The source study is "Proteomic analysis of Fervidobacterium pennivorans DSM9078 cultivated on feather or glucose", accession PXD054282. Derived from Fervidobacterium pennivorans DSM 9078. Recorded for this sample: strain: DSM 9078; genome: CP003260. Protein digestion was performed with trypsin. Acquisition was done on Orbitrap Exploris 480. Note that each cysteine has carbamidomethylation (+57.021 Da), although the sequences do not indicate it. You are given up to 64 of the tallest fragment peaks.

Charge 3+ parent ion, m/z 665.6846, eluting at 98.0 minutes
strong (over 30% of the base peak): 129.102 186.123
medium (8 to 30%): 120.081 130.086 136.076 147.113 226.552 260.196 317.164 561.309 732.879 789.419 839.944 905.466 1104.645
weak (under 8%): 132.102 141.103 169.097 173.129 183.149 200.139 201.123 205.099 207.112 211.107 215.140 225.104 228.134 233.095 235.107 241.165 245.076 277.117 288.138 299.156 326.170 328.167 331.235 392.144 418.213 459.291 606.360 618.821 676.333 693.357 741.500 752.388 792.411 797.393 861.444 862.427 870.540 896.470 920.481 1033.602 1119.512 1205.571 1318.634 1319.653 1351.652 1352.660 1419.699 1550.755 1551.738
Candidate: GKMTLLDDMREVFGAALK
Estimated confidence: 0.99
PTMs: none | Calculated monoisotopic mass: 1994.0329 Da | Precursor error: -0.5 ppm | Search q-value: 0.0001 | From protein: Spermidine/putrescine-binding periplasmic protein (Ferpe_1698, H9UE12) | Residues: 160-177
Annotated peaks: y1-H2O = 129.10 | b2 = 186.12 | y1 = 147.11 | y16(2+) = 905.47 | y15(2+) = 839.94 | immonium F = 120.08 | y10(2+) = 561.31 | y1-NH3 = 130.09 | y2 = 260.20 | y13(2+) = 732.88 | y14(2+) = 789.42 | b3 = 317.16 | b2-NH3 = 169.10 | b3-H2O = 299.16 | y3 = 331.24 | y11(2+) = 618.82 | y12(2+) = 676.33 | b4 = 418.21 | internal-TL = 215.14 | internal-MT = 233.10 | y5 = 459.29 | y6 = 606.36 | internal-FG = 205.10 | b14(2+) = 797.39
Probable second peptide in the scan: VQAYEGIVIAIR (2+, m/z 666.39): b2 = 228.13 | y7 = 741.50 | y8 = 870.54 | y9 = 1033.60 | y10 = 1104.65